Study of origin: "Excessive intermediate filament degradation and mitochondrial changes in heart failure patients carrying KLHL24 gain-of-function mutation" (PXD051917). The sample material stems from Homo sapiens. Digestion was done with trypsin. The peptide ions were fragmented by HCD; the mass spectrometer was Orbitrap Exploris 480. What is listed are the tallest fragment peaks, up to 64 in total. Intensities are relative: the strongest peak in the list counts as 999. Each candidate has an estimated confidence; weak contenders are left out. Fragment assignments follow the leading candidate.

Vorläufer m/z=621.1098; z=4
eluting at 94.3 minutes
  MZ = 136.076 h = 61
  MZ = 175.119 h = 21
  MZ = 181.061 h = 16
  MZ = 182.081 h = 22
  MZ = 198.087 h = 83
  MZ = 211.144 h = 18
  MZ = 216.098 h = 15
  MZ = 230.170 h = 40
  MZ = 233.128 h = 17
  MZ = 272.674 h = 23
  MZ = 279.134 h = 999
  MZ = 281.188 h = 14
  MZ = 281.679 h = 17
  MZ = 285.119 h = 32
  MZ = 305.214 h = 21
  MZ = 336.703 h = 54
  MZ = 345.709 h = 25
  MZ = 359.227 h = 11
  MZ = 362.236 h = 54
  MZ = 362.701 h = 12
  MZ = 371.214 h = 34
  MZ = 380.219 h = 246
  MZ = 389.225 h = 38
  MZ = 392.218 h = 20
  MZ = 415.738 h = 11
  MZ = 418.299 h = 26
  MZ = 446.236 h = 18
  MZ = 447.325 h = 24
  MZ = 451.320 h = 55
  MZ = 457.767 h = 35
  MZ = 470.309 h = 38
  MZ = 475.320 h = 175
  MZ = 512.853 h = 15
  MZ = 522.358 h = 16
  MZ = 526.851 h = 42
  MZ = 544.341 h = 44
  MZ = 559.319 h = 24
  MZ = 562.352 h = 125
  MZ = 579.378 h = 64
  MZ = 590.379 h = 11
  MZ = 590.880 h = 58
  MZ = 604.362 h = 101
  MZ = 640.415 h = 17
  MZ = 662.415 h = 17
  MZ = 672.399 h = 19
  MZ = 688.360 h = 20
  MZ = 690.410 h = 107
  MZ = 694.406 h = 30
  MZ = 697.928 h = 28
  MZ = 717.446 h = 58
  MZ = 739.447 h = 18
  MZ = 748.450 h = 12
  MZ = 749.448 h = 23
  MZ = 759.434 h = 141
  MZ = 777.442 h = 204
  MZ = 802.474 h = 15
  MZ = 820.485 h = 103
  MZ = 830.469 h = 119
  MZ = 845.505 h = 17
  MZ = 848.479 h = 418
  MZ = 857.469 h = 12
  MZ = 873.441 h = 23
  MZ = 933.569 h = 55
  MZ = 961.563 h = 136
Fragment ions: y1 +R = 175.119 | y4 +AAE = 446.236 | y5 +L = 559.319 | y6 +E = 688.360 | y8 +NA = 873.441 | b3 2+ +[+304.2071]-K[+304.2071]TT = 470.309 | b4 2+ +L = 526.851 | b5 2+ +Q = 590.880 | b6 2+ +V = 640.415 | b7 2+ +D = 697.928 | b8 2+ +T = 748.450 | b8-H2O 2+ = 739.447 | tag ion = 305.214
Peptide call: [+304.2071]-K[+304.2071]TTLQVDTLNAELAAER
Est. probability: 90%
Next best: none in contention
Molecular formula: C95[13C]14H187N25[15N]4O35
Theoretical neutral mass: 2480.4095 Da
Error: +0.2 ppm
Cleavages seen: 11 of 16
Observed mass: 2480.410 Da
Order taken from the database: K1-T3, N10-A11, A14-E16
Likely also present: [+304.2071]-LGELQSAYDGAK[+304.2071] (3+), giving y1 = 451.320 | b2 = 475.320 | y2 = 522.358 | y3 = 579.378 | b3 = 604.362 | y4 = 694.406 | b4 = 717.446 | b5 = 845.505 | y5 = 857.469